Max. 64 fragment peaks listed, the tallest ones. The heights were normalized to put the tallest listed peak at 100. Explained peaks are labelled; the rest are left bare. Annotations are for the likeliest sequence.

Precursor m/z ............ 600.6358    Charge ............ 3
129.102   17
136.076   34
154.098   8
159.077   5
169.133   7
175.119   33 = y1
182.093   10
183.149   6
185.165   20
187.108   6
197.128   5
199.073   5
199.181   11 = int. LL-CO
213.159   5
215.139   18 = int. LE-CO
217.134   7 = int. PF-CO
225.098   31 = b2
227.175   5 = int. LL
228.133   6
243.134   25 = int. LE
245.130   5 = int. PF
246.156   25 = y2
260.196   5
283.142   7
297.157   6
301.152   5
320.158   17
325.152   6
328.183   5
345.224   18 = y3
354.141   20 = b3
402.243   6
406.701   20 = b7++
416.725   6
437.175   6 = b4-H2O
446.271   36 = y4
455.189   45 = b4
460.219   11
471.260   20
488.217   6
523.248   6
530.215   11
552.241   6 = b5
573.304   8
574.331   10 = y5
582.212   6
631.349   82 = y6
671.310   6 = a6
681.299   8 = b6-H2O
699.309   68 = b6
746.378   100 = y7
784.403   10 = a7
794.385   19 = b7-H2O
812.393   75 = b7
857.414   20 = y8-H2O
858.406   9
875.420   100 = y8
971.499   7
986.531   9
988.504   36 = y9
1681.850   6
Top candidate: SHETPFLLEDGQTVAR (99%)
Modifications: none
Molecular formula: C78H122N22O27
Theoretical neutral mass: 1798.8850 Da
Cleavages seen: 14 of 15
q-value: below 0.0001
Protein: 2'-deoxycytidine 5'-triphosphate deaminase (CCNA_02320, A0A0H3C8S3)
Position in protein: 290-305
Residues the ladder does not order: S1-H2

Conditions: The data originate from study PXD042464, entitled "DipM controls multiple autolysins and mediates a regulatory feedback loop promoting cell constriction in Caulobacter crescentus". The sample originates from Caulobacter vibrioides. The sample: strain: NA1000 derivative; material: cells; extract: anti-FLAG co-immunoprecipitation after formaldehyde crosslinking. The enzyme used for digestion was trypsin. Fragmentation by HCD; spectra measured on Q Exactive Plus.